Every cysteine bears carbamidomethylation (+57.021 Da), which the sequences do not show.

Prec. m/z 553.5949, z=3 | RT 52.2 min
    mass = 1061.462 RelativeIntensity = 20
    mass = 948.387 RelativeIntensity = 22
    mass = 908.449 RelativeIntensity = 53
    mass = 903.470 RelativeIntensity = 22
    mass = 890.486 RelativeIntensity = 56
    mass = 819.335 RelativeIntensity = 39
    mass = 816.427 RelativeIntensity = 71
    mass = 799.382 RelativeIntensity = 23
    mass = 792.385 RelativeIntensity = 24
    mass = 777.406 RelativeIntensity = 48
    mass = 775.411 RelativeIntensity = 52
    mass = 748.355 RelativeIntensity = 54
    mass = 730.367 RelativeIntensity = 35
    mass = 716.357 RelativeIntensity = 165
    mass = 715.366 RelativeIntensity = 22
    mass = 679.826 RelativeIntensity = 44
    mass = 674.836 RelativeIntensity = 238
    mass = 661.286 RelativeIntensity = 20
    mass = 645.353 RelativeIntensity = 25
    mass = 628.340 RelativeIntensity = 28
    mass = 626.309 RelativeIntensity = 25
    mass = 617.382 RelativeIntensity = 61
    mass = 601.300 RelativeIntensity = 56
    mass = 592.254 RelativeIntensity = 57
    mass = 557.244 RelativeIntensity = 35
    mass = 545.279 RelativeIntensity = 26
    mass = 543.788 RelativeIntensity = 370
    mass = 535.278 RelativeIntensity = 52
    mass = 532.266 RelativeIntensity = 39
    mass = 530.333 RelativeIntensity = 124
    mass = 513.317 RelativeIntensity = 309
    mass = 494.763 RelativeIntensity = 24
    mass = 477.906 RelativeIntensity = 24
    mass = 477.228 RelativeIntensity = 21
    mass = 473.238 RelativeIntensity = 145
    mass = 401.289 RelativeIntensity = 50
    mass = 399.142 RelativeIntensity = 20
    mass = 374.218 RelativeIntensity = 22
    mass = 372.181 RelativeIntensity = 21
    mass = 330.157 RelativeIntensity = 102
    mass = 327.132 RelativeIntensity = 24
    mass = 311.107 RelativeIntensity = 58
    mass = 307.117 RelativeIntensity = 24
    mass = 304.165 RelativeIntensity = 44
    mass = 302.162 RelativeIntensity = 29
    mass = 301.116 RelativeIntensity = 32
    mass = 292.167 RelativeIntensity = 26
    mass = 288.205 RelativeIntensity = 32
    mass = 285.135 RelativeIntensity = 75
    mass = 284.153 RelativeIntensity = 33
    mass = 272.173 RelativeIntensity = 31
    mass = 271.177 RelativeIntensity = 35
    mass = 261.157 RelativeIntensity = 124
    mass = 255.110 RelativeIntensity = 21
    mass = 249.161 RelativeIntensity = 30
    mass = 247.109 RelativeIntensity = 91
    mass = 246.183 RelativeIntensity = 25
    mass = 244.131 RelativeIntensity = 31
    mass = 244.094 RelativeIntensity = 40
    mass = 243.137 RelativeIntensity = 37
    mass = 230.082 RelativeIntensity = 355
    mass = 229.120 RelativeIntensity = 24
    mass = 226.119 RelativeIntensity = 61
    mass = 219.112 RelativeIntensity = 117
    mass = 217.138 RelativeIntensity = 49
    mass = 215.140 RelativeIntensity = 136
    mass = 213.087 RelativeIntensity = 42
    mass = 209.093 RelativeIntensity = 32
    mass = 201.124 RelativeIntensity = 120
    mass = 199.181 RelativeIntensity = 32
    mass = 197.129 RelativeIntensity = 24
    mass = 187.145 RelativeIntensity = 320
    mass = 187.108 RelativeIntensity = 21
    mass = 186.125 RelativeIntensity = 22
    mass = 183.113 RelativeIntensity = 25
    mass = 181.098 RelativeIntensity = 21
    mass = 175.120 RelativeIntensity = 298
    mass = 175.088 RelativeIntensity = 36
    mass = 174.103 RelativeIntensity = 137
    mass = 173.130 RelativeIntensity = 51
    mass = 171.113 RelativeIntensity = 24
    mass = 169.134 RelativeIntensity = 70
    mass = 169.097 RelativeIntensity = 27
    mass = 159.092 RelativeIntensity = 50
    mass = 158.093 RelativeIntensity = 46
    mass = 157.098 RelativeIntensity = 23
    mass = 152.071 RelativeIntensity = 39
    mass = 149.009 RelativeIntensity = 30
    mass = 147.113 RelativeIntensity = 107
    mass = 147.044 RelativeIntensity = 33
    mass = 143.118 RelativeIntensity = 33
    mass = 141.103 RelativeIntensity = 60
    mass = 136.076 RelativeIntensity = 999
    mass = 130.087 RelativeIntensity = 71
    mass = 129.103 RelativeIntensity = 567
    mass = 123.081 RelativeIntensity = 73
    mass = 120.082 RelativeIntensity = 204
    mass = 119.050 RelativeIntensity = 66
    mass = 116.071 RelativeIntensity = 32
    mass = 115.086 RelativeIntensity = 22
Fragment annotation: {"120.082": "Imm-F", "136.076": "Imm-Y", "158.093": "y1-NH3", "175.120": "y1", "247.109": "b2-CH4SO", "271.177": "y2-NH3", "288.205": "y2", "311.107": "b2", "401.289": "y3", "530.333": "y4", "535.278": "y9-NH3++", "543.788": "y9++", "601.300": "y10++", "645.353": "y5", "674.836": "y11++", "716.357": "y12-CH4SO++", "748.355": "y12++", "816.427": "y7"}
ID: YM(ox)FDNRGNDELLR, confident, 99%
Elemental formula: C70H107N21O24S; Theoretical neutral mass: 1657.7519 Da; Share of listed intensity explained: 37%; Bonds covered: 10 of 12; Species: Kuenenia stuttgartiensis; Neutral mass: 1657.763 Da; Residues whose order the peaks leave open: N5-R6, G7-N8

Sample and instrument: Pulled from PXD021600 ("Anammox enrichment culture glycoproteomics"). Species listed for the study: Candidatus Kuenenia stuttgartensis and Candidatus Brocadia sapporoensis. The sample: material: enrichment culture biomass. The sample was digested using trypsin. Peptides were fragmented with HCD and the spectra were recorded on Q Exactive.